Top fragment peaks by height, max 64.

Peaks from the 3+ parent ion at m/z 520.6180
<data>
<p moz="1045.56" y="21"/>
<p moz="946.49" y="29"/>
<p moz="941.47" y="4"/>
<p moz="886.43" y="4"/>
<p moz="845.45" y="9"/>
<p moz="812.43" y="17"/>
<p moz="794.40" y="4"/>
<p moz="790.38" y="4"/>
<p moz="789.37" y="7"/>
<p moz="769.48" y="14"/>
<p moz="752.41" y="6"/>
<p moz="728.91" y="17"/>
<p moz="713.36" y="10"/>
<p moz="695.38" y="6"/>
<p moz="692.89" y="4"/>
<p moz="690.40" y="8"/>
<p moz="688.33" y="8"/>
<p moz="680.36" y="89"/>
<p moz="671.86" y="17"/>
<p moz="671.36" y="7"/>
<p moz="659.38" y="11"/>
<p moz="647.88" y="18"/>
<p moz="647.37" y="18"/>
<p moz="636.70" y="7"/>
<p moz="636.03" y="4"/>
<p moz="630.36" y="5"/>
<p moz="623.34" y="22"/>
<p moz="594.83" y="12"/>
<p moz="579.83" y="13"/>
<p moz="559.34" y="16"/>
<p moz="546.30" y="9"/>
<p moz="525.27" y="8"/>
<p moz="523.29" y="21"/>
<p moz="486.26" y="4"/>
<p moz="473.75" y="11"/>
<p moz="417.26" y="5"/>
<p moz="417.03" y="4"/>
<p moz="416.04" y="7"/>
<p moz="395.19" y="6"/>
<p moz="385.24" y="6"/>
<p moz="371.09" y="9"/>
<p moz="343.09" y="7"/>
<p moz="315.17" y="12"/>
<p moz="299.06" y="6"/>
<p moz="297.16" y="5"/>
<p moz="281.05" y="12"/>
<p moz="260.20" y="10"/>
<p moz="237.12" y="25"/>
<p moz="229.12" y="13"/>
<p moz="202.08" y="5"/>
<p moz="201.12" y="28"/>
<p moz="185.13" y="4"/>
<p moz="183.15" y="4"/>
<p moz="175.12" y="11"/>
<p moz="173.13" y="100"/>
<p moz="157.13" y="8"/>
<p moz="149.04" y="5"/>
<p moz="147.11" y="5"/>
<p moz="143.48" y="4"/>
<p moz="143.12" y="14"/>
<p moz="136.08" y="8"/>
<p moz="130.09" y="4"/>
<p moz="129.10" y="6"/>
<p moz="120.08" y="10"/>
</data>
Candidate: SLNSIVTE(cam)LENKR (fairly confident)
Formula: C65H114N20O24; Theoretical neutral mass: 1558.8315 Da; Mass error: +0.4 ppm; Protein match: Chromosome condensation protein dpy-27 (dpy-27, P48996); Location: 380-392
Fragment assignments:
ion	m/z
y1	175.12
y3	417.26
y4	546.30
y5	659.38
y6	845.45
y7	946.49
y7++	473.75
y8	1045.56
y8++	523.29
y9++	579.83
y10++	623.34
y11++	680.36
b2	201.12
b3	315.17
y11-H2O++	671.36
y11-NH3++	671.86
b3-H2O	297.16
a2	173.13
int. NS	202.08

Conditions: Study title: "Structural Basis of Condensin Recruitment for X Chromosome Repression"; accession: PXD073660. Material from Caenorhabditis elegans was analysed. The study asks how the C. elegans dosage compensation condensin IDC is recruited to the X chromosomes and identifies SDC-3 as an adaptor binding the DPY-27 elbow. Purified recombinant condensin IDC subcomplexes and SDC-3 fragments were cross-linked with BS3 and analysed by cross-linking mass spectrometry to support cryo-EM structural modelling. Recorded for this sample: treatment: BS3 cross-linking; dose: 0.5 mM BS3; extract: in-gel trypsin digest of cross-linked bands. Enzyme used for proteolysis: trypsin. Acquisition was done on Orbitrap Ascend.